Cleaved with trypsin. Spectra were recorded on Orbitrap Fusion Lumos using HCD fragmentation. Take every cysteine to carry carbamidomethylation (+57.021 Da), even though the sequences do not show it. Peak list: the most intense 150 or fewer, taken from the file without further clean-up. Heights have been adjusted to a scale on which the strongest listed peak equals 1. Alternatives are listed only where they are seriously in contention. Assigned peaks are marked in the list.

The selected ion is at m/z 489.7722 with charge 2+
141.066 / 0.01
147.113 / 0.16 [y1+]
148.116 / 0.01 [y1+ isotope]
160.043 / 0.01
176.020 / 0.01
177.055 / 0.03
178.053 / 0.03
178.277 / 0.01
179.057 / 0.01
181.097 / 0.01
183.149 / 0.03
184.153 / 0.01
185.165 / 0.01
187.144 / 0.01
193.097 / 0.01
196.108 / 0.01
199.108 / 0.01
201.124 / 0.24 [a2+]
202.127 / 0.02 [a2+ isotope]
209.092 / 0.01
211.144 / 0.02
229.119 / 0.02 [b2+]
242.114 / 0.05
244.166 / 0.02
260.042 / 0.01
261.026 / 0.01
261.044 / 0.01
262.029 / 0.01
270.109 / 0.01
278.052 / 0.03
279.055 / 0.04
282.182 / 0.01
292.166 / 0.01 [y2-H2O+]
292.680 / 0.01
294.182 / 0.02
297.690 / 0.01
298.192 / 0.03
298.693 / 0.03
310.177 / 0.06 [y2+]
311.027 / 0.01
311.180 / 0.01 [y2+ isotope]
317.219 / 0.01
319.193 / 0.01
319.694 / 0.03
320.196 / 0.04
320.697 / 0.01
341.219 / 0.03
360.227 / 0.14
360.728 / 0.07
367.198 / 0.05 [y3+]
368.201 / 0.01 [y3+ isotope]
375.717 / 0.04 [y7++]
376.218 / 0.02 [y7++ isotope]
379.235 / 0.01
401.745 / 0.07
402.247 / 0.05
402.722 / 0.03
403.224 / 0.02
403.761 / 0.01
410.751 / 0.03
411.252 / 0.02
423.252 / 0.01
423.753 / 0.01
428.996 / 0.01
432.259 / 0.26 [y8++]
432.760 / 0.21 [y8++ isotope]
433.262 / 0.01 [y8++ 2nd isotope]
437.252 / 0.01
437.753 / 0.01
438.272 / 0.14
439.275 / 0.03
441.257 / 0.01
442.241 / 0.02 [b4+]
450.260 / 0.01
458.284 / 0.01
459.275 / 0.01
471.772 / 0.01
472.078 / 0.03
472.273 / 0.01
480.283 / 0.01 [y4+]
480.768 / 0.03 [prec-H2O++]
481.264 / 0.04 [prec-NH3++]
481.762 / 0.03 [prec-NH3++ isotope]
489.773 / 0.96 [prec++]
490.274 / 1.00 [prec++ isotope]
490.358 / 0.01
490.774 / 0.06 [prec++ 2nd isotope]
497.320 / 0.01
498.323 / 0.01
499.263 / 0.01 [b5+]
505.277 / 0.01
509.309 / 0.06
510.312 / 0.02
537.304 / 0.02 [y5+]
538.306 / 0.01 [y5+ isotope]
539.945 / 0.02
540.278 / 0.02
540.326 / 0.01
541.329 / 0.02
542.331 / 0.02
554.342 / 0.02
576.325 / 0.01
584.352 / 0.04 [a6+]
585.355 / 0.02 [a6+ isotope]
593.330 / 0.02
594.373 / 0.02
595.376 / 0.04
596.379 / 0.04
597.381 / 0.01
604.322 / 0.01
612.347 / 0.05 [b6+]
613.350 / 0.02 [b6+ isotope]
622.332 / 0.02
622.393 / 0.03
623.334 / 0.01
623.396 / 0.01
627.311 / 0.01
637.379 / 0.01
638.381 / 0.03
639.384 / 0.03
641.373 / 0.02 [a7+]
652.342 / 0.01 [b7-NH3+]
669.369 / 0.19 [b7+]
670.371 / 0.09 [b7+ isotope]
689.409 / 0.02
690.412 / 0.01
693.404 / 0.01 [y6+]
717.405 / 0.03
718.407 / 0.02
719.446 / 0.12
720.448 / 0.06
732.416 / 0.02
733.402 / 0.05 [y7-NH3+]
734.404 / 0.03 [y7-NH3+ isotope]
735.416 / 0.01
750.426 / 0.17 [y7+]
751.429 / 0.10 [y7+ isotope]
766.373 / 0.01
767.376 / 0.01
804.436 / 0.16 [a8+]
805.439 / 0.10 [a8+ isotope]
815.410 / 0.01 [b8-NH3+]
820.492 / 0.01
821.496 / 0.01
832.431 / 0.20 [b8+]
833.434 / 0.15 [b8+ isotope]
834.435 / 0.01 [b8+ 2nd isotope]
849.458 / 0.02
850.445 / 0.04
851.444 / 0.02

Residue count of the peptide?
9 residues.

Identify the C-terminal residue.
K (lysine).

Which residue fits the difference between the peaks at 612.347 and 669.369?
Subtraction gives 57.022, which matches the residue mass of glycine (G) (57.021).

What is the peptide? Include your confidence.
DIGRGIGYK (very high)